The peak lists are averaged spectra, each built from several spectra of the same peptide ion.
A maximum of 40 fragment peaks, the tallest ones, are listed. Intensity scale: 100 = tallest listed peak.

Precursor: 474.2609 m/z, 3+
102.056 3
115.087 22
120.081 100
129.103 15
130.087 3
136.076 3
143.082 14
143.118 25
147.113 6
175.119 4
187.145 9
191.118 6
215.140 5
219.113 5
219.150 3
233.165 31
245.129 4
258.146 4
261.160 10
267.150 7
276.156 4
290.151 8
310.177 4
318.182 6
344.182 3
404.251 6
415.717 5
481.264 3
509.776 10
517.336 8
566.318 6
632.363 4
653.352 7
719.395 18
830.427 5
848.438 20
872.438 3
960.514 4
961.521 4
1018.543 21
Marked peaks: imm. E 102.056, a_2+ 115.087, imm. F 120.081, y_1-H2O+ 129.103, y_1-NH3+ 130.087, b_2+ 143.082, y_1+ 147.113, internal AF-CO 191.118, internal AF 219.113, internal FL-CO 233.165, y_2-H2O+ 258.146, internal FL 261.160, y_2+ 276.156, b_3+ 290.151, internal FLG 318.182, y_3+ 404.251, y_7-H2O++ 415.717, y_8++ 481.264, y_9++ 509.776, y_4+ 517.336, y_10++ 566.318, y_5+ 632.363, y_6+ 719.395, y_7-H2O+ 830.427, y_7+ 848.438, y_8+ 961.521, y_9+ 1018.543
Possible sequences:
1. AAFLGLESDLKEK (confidence 0.99)
PTMs: none | Molecular formula: C64H105N15O21

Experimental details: Taxon: Escherichia coli. Fragmentation | HCD.